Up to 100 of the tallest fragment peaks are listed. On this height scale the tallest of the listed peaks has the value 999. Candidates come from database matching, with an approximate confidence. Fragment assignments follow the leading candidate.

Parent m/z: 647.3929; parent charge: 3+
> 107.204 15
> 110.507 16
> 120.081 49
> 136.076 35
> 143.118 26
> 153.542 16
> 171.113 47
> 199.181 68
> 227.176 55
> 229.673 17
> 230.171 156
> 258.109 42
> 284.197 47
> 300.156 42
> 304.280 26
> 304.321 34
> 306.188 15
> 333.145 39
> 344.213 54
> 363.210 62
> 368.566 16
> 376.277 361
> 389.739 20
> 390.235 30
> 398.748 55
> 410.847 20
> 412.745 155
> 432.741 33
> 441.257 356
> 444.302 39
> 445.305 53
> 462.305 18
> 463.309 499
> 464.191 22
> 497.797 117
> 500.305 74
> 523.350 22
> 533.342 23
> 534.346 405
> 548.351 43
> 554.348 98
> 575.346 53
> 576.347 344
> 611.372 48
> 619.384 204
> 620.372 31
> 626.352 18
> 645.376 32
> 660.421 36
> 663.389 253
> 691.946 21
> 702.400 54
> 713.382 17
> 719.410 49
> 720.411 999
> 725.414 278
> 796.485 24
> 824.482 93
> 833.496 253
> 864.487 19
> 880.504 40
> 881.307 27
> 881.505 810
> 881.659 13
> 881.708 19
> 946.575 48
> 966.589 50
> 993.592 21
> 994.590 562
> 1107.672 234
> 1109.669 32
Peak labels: 376.277 [y1 +K(tmt)]; 463.309 [y2 +S]; 534.346 [y3 +A]; 663.389 [y4 +E]; 720.411 [y5 +G]; 833.496 [y6 +I]; 946.575 [y7 +L]; 344.213 [b1 +(tmt)-N]; 554.348 [b3 +PL]; 611.372 [b4 +G]; 725.414 [b5 +N]; 824.482 [b6 +V]; 881.505 [b7 +G]; 994.590 [b8 +L]; 1107.672 [b9 +L]; 645.376 [y4-18]; 702.400 [y5-18]; 864.487 [b7-17]; 796.485 [a6]; 966.589 [a8]; 143.118 [LG-28 internal]; 171.113 [LG internal]; 199.181 [LL-28 internal]; 227.176 [LL internal]; 258.109 [GEA internal]; 284.197 [GLL internal]; 300.156 [IGE internal]; 230.171 [intact tag]
First choice: (tmt)-NPLGNVGLLIGEASK(tmt)
P(correct): 0.99
Mods: a TMT 6/10/11-plex tag on the N-terminus and a TMT 6/10/11-plex tag on K15 | Error: +3.1 ppm | Matched intensity: 71% | Cleavages seen: 13 of 14 | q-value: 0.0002 | Taxon: Rattus norvegicus | Precursor neutral mass: 1939.157 Da

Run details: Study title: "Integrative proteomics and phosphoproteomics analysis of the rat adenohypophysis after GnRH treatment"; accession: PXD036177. Sample from Rattus norvegicus. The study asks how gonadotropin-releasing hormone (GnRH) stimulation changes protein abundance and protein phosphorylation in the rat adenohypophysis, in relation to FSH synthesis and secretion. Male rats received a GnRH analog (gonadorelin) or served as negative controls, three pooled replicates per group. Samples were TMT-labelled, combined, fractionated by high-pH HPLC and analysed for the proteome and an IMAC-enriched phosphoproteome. Conditions of this sample: material: adenohypophysis; multiplexed conditions: negative control and GnRH (gonadorelin) treated. Proteins were cut into peptides with trypsin. Mass spectrometer: Q Exactive HF. Fragmentation method: HCD.